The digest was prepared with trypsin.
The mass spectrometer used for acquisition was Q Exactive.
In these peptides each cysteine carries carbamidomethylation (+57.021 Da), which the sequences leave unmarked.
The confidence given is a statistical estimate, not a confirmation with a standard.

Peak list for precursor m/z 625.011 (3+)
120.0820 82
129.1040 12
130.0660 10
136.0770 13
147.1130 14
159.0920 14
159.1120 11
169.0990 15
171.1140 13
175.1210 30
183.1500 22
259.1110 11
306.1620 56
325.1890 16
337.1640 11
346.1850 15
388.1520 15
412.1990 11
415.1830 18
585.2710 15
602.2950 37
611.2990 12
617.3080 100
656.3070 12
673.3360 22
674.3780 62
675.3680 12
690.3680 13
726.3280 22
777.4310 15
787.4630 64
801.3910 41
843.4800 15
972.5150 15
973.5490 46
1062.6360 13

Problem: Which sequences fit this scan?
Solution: NPLNYAQVSVLADDILK [99%]

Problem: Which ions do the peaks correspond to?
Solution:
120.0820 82 n/a
129.1040 12 y(1)-H2O
130.0660 10 n/a
136.0770 13 imm(Y)
147.1130 14 y(1)
159.0920 14 n/a
159.1120 11 n/a
169.0990 15 n/a
171.1140 13 n/a
175.1210 30 n/a
183.1500 22 n/a
259.1110 11 n/a
306.1620 56 n/a
325.1890 16 b(3)
337.1640 11 n/a
346.1850 15 n/a
388.1520 15 n/a
412.1990 11 n/a
415.1830 18 int LADD
585.2710 15 b(5)-NH3
602.2950 37 b(5)
611.2990 12 n/a
617.3080 100 n/a
656.3070 12 b(6)-NH3
673.3360 22 b(6)
674.3780 62 y(6)
675.3680 12 n/a
690.3680 13 n/a
726.3280 22 n/a
777.4310 15 n/a
787.4630 64 y(7)
801.3910 41 b(7)
843.4800 15 n/a
972.5150 15 n/a
973.5490 46 y(9)
1062.6360 13 n/a

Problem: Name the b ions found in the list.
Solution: b3, b5, b6 and b7.

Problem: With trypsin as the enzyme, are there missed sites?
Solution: No.

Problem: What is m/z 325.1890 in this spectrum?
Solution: That's b(3) at m/z 325.1890, in other words the first 3 residues (NPL), charge 1+.

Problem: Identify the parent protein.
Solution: ATP synthase subunit gamma, mitochondrial (ATPC, Q96250), residues 173 to 189 (other genes whose proteins hold it: 2).